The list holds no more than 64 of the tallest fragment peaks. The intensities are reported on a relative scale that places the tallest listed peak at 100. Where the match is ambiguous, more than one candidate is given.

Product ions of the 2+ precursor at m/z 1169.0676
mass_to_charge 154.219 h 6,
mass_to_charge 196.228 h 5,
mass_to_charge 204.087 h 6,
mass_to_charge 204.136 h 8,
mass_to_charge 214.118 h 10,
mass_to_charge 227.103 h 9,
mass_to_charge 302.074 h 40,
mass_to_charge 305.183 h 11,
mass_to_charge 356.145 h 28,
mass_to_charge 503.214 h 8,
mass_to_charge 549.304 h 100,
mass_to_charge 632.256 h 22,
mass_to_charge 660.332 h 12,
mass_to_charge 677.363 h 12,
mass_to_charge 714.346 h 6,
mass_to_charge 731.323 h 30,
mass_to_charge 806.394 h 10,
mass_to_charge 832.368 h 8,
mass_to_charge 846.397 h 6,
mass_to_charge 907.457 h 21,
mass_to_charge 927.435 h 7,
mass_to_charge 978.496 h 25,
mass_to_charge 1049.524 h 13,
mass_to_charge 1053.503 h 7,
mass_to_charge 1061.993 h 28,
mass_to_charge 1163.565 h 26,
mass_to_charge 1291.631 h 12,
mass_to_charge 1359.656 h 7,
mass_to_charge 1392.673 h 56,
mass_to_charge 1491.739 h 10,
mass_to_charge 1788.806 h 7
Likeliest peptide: LTPEEFEVTQNAATEQPFTGK [0.99]
Theoretical neutral mass: 2336.1172 Da
Intensity explained: 85%
Bonds covered: 13 of 20
Protein: Peptide methionine sulfoxide reductase MsrB (msrB, A0A3S6QQF7)
Position in protein: 11-31
Labelled peaks:
* 204.136 = y2
* 227.103 = int(PE)
* 305.183 = y3
* 356.145 = int(PEE)
* 503.214 = int(PEEF)
* 549.304 = y5
* 632.256 = int(PEEFE)
* 660.332 = y6-NH3
* 677.363 = y6
* 731.323 = int(PEEFEV)
* 806.394 = y7
* 846.397 = b7
* 907.457 = y8
* 927.435 = b8-H2O
* 978.496 = y9
* 1049.524 = y10
* 1053.503 = y19-NH3++
* 1061.993 = y19++
* 1163.565 = y11
* 1291.631 = y12
* 1359.656 = b12
* 1392.673 = y13
* 1491.739 = y14
* 1788.806 = b16

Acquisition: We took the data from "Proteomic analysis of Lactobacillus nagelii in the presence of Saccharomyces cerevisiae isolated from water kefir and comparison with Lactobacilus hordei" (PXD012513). Sample details: organism: Liquorilactobacillus hordei; strain: TMW 1.1822; material: whole culture cells; treatment: none (single culture); time: 10 hour; medium: water kefir medium. Peptides were produced with trypsin as the protease. The spectra come from Q Exactive HF, and fragmentation was by HCD.